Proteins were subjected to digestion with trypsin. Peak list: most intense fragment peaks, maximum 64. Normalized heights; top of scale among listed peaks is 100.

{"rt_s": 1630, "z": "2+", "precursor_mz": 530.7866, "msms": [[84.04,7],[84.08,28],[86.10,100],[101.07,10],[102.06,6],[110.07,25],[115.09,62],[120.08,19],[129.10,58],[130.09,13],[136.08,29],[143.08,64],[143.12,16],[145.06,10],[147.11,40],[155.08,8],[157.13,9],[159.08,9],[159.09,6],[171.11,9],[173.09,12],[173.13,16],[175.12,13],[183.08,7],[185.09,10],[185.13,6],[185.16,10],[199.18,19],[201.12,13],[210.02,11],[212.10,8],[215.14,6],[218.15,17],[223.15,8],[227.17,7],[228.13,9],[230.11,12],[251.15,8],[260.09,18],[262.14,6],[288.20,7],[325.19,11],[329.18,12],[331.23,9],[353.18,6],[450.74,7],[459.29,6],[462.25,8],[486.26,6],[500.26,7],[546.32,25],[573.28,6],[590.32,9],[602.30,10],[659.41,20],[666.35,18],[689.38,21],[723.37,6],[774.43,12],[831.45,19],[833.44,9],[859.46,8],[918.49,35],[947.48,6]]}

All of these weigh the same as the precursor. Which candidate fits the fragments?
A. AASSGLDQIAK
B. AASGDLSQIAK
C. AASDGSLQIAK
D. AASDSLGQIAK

Chosen: B (AASGDLSQIAK). Ion matches (b and y): 8 for A, 11 for B, 9 for C and 8 for D.

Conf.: 0.99
Marked peaks: 84.04 immonium Q-NH3, 84.08 immonium K-NH3, 86.10 immonium L/I, 101.07 immonium Q, 115.09 a2, 129.10 y1-H2O, 130.09 y1-NH3, 143.08 b2, 145.06 internal-SG, 147.11 y1, 157.13 internal-IA-CO, 159.08 internal-AS, 185.13 internal-IA, 201.12 y2-NH3, 212.10 b3-H2O, 218.15 y2, 230.11 b3, 260.09 internal-SGD, 329.18 internal-LSQ, 331.23 y3, 450.74 y9-H2O++, 459.29 y4, 486.26 y10-H2O++, 546.32 y5, 659.41 y6, 774.43 y7, 831.45 y8, 918.49 y9